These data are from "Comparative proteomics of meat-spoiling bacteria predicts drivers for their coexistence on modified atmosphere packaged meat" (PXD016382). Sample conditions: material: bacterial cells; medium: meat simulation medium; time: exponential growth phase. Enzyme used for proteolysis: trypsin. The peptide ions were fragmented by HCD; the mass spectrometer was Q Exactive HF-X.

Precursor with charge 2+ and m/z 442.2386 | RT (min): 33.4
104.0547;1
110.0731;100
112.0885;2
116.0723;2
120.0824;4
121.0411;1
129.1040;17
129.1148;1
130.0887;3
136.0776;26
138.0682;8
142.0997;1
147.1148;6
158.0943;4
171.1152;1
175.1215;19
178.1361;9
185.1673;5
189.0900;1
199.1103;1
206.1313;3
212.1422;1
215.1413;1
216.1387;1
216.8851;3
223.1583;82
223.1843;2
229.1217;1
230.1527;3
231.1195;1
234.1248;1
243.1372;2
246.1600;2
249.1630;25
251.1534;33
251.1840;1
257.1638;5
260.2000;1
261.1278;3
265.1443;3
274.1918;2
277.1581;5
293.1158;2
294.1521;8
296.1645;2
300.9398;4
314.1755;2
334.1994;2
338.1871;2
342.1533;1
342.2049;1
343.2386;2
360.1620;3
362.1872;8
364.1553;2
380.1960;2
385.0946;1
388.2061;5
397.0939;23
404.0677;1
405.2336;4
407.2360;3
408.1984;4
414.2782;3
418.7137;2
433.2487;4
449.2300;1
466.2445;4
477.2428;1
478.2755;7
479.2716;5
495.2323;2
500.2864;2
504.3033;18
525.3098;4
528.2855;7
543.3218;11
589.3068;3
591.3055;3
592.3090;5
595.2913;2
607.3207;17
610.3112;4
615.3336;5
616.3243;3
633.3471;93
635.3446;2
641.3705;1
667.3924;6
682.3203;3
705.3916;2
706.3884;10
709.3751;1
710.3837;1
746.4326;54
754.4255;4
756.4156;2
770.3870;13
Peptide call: IYEALM[+15.9949]K
ID confidence: high
Mods: oxidation on M6 | Cleavages seen: 6 of 6 | Protein: Anaerobic ribonucleoside-triphosphate reductase (nrdD, A0AAW9K2U6) | Residues: 38-44 | Residues whose order the peaks leave open: none
Identified fragments: 104.0547: Imm-M; 129.1040: y1-H2O; 130.0887: y1-NH3; 136.0776: Imm-Y; 147.1148: y1; 230.1527: y2-CH4SO; 249.1630: a2; 277.1581: b2; 294.1521: y2; 343.2386: y3-CH4SO; 407.2360: y3; 414.2782: y4-CH4SO; 477.2428: b4; 478.2755: y4; 543.3218: y5-CH4SO; 589.3068: y5-H2O; 607.3207: y5; 706.3884: y6-CH4SO; 770.3870: y6
Another precursor seems to contribute: HIEVMVR, 2+, precursor 442.25. Ions: 175.1215: y1; 251.1534: b2; 274.1918: y2; 380.1960: b3; 405.2336: y3; 504.3033: y4; 610.3112: b5; 633.3471: y5; 709.3751: b6; 746.4326: y6